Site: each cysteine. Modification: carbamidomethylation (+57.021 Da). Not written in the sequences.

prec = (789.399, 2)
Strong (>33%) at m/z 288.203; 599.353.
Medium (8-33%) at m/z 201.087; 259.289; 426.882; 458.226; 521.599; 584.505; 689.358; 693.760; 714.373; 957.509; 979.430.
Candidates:
- AEGK[+72.0211]YKDDPVDLR [90%]
PTMs: lactylation on K4 | Chemical formula: C68H108N18O25 | Calculated monoisotopic mass: 1576.7733 Da | Matched intensity: 80% | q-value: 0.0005 | From protein: Thyroid hormone receptor-associated protein 3 (THRAP3, Q9Y2W1) | Protein's organism: Homo sapiens | Neutral mass: 1576.783 Da
Fragment matches:
y2 +LR	288.203
y5 +PVD	599.353
y6 +D	714.373
y8 +KD	957.509
y11++ +GK[+72.0211]Y	689.358
b2 +AE	201.087
b4 +GK[+72.0211]	458.226
b8	979.430

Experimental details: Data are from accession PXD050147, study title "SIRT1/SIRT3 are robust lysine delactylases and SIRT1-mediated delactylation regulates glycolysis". Sampled organism(s): Homo sapiens. The sample: strain: HepG2; material: cells; health: hepatoblastoma; genotype: wild type; extract: lysine lactylation peptide enrichment (pan anti-Kla). Protein cleavage by trypsin. Instrument used: Q Exactive HF. Fragmentation used: HCD.